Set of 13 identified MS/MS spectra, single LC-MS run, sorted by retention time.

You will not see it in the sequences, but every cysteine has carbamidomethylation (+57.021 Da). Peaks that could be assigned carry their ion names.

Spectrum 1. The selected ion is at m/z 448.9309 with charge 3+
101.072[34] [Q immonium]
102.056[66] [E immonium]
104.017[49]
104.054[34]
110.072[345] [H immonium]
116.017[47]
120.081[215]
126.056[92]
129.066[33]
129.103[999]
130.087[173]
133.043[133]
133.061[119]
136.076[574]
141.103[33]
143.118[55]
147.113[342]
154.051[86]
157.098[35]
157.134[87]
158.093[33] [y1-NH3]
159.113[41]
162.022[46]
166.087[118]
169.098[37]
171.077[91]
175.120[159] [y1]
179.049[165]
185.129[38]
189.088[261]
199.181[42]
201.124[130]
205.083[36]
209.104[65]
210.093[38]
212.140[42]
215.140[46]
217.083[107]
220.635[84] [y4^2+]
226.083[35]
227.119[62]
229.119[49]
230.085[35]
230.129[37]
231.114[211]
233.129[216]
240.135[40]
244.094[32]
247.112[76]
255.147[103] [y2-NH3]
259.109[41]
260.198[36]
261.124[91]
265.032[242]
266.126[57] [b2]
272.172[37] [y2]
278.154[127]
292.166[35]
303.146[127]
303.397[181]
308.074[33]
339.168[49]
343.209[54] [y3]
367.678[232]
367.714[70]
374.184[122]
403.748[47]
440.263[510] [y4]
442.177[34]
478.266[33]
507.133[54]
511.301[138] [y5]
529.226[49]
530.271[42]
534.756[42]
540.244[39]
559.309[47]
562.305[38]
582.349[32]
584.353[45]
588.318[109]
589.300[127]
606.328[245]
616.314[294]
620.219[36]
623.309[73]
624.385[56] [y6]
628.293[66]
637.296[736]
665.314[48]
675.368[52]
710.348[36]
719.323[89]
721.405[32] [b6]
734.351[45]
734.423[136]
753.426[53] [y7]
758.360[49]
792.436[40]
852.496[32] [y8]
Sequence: HQKVVEIAPAPR - confident
Measured neutral mass: 1343.771 Da

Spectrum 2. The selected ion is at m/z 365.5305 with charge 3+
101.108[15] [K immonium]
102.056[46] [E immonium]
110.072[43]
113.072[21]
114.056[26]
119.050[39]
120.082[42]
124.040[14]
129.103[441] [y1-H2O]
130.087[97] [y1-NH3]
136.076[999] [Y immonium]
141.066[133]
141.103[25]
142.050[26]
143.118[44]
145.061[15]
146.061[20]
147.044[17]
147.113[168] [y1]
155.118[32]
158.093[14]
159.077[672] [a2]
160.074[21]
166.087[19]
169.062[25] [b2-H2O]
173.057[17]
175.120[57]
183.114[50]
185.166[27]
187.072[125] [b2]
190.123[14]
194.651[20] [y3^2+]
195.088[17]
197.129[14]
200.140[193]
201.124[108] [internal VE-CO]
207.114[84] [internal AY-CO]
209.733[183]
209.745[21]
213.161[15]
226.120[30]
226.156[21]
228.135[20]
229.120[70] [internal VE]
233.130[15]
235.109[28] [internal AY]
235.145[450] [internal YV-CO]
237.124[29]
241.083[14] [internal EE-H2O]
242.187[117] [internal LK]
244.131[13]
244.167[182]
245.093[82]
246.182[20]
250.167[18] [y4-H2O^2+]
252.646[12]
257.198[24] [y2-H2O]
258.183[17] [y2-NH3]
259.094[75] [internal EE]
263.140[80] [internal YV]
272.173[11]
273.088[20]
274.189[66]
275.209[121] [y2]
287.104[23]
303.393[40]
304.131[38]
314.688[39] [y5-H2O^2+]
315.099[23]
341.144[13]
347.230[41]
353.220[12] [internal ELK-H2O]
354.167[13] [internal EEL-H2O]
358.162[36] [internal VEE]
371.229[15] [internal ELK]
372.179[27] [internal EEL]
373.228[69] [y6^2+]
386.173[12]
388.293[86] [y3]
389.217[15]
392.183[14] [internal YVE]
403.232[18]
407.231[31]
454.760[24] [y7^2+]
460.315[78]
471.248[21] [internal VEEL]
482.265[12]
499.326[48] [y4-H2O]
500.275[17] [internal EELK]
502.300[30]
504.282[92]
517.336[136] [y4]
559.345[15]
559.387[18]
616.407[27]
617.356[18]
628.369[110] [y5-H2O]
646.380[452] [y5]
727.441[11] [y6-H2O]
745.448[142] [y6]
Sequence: DAYVEELKK - confident
Measured neutral mass: 1093.570 Da
Likely interfering peptide: DGVITVK [z=2] - 173.057 (b2), 246.182 (y2), 347.230 (y3), 460.315 (y4), 559.387 (y5), 616.407 (y6)

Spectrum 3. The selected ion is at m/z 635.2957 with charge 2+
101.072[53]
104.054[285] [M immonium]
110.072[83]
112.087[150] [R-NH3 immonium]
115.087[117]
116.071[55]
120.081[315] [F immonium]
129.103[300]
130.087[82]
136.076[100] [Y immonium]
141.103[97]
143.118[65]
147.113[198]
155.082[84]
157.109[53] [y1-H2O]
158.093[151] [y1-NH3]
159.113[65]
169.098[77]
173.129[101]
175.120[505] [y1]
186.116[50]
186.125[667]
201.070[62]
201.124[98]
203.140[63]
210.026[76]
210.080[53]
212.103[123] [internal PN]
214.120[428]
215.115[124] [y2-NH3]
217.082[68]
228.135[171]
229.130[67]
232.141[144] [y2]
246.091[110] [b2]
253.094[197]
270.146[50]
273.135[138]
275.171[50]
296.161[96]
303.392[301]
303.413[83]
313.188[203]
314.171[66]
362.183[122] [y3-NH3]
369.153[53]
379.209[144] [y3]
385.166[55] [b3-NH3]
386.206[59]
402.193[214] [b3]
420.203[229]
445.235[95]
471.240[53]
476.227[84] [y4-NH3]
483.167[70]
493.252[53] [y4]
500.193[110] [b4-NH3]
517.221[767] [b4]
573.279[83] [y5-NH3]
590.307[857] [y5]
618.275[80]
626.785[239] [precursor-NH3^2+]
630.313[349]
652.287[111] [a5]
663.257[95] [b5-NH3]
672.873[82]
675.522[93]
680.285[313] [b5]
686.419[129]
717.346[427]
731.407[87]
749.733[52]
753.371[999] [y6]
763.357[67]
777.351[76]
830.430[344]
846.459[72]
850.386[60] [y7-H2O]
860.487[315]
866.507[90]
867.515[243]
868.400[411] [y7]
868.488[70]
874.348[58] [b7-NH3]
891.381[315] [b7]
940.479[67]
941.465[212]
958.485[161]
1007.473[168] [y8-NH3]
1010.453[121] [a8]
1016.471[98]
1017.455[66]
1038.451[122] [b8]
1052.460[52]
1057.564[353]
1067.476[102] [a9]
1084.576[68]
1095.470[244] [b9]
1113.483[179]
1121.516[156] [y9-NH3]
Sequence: MNRDYPNFGR - confident
Measured neutral mass: 1268.577 Da

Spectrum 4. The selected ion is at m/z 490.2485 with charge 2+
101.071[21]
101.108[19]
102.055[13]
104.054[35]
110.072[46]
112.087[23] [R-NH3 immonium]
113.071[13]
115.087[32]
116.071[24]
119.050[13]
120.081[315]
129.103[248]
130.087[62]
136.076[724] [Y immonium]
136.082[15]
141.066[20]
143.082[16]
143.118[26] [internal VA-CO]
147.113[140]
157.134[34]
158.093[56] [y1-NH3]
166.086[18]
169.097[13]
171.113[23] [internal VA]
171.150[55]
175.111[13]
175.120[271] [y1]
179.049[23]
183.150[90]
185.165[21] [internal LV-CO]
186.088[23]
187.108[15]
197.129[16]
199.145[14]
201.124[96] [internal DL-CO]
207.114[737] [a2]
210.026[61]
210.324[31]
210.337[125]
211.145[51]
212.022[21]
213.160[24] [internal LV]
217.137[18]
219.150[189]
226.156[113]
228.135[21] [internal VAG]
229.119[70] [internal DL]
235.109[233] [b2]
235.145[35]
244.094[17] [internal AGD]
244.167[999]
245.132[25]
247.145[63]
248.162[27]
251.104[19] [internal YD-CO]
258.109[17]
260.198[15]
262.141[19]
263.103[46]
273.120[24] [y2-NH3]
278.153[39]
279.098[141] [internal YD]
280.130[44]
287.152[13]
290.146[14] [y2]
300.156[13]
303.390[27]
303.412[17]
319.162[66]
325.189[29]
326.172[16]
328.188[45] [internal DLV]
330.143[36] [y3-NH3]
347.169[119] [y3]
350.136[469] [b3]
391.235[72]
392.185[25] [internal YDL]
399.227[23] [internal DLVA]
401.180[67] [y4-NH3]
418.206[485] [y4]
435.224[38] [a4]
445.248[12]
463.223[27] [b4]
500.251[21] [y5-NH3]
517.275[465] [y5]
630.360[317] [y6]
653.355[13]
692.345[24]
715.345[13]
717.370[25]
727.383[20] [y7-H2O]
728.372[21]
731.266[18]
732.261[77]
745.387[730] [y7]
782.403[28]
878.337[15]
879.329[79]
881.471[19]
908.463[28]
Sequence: AYDLVAGDR - confident
Measured neutral mass: 978.482 Da

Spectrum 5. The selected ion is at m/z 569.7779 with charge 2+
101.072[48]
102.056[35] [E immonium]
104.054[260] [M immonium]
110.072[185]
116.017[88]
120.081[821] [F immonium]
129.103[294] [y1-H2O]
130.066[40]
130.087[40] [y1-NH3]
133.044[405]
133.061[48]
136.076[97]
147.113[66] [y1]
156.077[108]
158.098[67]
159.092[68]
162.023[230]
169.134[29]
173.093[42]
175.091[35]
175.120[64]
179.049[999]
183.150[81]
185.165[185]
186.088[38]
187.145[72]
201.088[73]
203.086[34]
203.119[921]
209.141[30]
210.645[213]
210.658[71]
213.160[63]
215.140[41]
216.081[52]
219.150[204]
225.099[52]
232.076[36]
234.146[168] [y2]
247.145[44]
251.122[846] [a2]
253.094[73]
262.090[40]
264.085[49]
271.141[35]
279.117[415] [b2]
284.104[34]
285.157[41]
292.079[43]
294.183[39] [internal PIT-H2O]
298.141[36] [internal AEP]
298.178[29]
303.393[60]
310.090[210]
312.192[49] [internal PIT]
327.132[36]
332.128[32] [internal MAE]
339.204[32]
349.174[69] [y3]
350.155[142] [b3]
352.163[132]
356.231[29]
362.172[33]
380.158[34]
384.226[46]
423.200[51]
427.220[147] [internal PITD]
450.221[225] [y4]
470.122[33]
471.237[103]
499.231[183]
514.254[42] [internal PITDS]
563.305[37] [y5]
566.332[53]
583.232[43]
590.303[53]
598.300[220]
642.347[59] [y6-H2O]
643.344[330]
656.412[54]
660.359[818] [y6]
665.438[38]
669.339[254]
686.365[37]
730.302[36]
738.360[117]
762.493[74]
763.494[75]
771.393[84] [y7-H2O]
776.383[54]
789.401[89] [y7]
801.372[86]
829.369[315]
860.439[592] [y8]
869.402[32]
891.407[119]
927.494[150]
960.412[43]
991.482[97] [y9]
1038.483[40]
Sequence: FMAEPITDSK - confident
Measured neutral mass: 1137.541 Da

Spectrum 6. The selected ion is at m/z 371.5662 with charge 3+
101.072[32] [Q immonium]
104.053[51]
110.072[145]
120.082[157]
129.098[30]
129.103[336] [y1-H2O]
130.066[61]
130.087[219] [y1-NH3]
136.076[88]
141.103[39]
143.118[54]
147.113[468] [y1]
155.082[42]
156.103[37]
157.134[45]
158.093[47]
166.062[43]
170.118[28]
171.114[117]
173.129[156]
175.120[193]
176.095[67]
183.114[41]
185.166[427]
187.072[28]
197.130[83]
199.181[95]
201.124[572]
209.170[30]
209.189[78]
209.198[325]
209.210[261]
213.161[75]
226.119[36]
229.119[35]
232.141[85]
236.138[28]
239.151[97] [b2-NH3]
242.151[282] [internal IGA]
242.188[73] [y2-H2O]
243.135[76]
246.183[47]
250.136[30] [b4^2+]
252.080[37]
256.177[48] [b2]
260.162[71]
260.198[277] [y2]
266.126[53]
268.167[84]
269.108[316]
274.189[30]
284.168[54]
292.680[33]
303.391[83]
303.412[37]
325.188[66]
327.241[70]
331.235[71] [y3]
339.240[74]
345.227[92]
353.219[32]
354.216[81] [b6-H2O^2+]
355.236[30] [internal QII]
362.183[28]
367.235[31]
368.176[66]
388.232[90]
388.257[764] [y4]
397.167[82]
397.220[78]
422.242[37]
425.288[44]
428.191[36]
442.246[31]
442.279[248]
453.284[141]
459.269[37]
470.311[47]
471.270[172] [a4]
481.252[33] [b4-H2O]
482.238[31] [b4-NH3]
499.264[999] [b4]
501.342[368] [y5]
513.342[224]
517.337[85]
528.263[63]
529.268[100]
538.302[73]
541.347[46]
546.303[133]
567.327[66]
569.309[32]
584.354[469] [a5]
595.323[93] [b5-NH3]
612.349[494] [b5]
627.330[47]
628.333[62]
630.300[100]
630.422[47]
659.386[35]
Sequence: VRDQIIGALK - confident
Measured neutral mass: 1111.677 Da

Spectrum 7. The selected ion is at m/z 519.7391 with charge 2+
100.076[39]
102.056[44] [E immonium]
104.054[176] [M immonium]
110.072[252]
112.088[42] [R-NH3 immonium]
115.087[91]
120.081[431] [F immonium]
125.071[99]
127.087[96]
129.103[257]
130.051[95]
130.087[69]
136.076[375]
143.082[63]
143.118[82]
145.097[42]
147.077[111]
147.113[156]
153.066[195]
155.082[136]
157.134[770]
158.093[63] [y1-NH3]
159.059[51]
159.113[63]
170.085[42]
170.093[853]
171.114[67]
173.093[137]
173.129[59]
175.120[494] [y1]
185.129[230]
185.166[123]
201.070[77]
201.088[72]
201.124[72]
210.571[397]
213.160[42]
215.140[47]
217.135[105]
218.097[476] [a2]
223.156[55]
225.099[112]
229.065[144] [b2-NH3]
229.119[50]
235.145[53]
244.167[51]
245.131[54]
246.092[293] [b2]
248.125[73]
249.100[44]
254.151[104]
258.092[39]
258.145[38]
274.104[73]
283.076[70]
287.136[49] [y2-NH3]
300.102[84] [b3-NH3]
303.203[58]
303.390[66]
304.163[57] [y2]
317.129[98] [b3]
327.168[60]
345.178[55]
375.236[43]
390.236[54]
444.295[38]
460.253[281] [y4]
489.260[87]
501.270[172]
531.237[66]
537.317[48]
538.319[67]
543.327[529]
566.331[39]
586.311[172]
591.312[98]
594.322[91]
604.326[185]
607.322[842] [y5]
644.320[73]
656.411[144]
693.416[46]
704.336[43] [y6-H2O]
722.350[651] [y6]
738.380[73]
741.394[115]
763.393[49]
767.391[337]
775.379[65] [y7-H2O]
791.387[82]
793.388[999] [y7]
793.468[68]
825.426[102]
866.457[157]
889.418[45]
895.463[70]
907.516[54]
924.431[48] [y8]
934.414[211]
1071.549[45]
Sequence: NMADFGVER - confident
Measured neutral mass: 1037.464 Da

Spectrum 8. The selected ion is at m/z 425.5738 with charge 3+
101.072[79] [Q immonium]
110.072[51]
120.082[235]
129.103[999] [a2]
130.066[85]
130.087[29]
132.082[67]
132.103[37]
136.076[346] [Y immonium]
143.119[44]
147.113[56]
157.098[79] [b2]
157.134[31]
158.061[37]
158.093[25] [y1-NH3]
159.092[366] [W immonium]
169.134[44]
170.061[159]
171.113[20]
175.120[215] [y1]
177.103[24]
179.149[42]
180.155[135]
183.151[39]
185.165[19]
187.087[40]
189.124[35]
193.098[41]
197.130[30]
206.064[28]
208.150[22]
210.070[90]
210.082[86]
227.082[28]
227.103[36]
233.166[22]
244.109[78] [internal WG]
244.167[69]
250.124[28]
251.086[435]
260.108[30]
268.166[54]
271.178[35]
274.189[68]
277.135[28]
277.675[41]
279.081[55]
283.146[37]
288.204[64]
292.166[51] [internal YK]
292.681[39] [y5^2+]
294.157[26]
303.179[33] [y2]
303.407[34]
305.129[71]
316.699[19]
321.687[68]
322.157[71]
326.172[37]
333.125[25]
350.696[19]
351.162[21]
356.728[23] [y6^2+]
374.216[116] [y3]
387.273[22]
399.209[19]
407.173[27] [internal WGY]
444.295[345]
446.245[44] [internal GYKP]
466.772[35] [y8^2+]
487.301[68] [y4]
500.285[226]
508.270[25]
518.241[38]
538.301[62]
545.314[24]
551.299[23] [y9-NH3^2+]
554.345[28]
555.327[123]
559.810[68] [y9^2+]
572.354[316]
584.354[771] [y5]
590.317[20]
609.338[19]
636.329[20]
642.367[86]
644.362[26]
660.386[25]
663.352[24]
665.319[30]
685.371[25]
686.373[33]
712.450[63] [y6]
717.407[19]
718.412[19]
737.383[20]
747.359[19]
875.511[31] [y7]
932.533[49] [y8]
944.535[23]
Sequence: GVWGYKPIAQR - confident
Measured neutral mass: 1273.700 Da

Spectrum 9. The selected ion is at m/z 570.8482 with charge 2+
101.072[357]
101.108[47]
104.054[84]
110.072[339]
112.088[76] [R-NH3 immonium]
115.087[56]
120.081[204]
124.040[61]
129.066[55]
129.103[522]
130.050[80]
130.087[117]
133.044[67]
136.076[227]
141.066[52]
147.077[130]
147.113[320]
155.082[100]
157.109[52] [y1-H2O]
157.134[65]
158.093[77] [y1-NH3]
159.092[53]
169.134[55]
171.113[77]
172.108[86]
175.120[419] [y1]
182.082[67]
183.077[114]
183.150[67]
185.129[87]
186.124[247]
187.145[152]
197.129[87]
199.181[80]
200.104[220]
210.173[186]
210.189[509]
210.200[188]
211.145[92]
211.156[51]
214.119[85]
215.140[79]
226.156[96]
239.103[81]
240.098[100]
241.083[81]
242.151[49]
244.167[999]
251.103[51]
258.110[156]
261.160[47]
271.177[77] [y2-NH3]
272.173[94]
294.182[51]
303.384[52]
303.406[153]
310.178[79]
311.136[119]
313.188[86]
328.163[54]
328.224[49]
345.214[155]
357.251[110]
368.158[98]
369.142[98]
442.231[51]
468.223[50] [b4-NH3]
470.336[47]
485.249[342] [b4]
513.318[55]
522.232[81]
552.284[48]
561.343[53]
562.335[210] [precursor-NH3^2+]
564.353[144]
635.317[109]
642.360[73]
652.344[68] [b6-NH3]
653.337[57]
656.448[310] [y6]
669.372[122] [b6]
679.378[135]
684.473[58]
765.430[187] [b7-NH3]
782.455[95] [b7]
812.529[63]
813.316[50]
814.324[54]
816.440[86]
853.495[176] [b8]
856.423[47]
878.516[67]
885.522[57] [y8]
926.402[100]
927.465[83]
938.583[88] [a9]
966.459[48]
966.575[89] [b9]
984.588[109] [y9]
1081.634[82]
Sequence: RVNDIALAIR - confident
Measured neutral mass: 1139.682 Da

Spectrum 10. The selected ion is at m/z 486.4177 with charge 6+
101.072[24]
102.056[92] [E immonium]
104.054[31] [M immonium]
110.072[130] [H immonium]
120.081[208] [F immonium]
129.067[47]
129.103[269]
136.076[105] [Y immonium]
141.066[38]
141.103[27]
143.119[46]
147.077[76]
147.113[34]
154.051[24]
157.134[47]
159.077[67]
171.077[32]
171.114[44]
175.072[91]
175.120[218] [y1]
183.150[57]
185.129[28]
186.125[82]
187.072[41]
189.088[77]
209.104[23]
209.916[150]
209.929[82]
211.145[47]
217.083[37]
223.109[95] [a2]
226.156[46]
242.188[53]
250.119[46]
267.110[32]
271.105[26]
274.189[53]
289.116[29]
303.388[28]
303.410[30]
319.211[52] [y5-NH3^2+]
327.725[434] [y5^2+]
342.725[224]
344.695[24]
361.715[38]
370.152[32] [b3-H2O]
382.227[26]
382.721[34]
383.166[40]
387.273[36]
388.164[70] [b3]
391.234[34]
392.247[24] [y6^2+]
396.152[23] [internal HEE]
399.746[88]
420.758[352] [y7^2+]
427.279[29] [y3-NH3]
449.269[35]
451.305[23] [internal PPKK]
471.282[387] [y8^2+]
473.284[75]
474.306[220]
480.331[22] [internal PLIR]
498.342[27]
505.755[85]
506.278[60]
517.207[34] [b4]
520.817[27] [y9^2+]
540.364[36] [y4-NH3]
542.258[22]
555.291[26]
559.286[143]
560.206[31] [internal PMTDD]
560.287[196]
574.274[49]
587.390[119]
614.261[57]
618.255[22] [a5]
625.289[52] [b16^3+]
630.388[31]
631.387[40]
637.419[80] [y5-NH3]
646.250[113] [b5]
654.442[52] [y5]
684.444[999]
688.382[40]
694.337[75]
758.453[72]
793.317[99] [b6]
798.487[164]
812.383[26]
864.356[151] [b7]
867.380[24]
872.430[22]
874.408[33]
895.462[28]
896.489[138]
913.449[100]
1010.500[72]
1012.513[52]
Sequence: SYHEEFAPPKKPMTDDVTGEPLIRR - probable
Measured neutral mass: 2912.463 Da
Likely interfering peptide: SSNPLSIVR [z=2] - 175.072 (b2), 274.189 (y2), 289.116 (b3), 387.273 (y3), 474.306 (y4), 587.390 (y5), 684.444 (y6), 798.487 (y7)

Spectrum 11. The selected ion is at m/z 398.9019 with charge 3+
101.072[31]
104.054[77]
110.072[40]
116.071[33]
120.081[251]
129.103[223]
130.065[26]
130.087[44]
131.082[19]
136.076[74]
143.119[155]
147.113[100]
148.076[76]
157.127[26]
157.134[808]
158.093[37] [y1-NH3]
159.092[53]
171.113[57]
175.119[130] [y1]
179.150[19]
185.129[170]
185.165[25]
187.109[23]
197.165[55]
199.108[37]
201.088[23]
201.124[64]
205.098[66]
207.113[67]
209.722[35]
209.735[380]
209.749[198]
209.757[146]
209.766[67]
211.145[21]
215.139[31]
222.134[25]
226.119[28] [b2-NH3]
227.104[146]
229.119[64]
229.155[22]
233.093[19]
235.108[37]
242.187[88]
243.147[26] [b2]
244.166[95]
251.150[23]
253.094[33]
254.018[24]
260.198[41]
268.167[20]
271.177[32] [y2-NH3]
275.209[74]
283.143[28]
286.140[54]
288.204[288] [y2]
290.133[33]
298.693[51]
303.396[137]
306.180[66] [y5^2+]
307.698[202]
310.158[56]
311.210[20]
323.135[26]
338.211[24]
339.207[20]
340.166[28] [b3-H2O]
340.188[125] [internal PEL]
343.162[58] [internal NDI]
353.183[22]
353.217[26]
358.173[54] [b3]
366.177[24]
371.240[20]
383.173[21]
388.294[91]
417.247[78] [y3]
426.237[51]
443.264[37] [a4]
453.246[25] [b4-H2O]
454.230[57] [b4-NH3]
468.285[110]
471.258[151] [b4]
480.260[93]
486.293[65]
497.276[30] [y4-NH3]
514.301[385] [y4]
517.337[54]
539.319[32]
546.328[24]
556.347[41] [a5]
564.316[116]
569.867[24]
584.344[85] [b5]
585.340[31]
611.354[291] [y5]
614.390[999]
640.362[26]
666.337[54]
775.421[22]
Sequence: KNDILPPELR - confident
Measured neutral mass: 1193.684 Da

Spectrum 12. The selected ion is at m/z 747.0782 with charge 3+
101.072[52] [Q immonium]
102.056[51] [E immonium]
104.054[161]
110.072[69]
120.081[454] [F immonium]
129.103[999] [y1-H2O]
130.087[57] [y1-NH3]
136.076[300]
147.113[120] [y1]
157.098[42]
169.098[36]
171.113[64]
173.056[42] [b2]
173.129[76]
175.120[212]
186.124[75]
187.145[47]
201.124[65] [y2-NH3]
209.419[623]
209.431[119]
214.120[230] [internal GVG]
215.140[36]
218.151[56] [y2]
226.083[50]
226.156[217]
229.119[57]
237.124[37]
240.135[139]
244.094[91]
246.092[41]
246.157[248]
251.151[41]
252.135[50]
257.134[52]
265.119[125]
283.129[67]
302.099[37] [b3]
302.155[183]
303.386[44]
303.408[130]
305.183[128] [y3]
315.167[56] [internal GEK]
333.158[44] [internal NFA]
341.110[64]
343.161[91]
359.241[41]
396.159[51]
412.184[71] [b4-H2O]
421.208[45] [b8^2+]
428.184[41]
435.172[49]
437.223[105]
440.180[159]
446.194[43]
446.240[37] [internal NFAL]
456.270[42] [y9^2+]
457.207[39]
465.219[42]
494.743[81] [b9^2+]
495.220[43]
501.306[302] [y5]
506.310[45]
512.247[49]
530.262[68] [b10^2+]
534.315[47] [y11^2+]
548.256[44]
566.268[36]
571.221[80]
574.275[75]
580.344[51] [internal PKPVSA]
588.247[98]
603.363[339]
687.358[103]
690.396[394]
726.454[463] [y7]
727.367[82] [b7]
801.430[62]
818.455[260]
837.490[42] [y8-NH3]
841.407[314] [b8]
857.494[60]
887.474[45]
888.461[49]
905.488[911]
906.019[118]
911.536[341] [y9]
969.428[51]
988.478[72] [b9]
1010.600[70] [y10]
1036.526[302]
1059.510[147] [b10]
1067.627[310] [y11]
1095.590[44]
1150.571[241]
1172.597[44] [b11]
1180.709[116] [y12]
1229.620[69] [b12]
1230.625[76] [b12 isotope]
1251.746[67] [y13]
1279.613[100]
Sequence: DGEKPTVNFALGVGQPKPVSAK - confident
Measured neutral mass: 2238.213 Da

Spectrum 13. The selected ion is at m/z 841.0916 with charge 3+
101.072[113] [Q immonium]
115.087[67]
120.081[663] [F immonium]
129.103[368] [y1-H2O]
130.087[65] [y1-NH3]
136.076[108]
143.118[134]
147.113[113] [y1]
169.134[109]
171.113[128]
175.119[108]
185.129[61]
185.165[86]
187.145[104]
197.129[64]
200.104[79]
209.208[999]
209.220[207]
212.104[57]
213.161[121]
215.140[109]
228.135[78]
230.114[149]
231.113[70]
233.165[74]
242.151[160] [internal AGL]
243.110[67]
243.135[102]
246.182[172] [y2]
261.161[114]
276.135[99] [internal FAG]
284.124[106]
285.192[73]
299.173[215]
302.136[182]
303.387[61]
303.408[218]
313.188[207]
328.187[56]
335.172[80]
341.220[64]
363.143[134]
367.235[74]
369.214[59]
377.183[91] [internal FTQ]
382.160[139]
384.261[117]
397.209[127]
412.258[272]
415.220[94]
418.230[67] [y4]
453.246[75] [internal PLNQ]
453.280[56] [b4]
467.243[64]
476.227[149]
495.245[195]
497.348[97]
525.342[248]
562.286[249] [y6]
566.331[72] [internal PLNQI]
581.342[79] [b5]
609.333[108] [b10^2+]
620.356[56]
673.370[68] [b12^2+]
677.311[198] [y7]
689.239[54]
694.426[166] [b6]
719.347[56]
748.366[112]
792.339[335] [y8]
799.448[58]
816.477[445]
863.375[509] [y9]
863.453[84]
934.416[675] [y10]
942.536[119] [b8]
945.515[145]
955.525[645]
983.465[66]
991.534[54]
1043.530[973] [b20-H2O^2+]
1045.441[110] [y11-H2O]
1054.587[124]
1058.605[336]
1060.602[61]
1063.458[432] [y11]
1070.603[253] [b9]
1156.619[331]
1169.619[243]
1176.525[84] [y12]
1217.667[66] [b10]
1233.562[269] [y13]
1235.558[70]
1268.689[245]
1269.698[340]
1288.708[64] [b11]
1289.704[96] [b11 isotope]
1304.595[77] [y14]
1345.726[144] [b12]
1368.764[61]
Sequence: KPLNQIFTQFAGLEAADDGSGDVK - confident
Measured neutral mass: 2520.253 Da

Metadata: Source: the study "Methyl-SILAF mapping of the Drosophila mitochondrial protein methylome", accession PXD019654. Species: Drosophila melanogaster. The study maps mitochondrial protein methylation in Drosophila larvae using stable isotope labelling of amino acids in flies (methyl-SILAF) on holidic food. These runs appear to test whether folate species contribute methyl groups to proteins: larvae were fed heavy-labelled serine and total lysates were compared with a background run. Larvae grown on holidic food with light or isotope-labelled serine; total larval proteins reduced, alkylated, trypsin-digested, desalted on C18; LC-MS/MS on Q Exactive HF. Peptides were generated by digestion with trypsin. The experiment used HCD for fragmentation.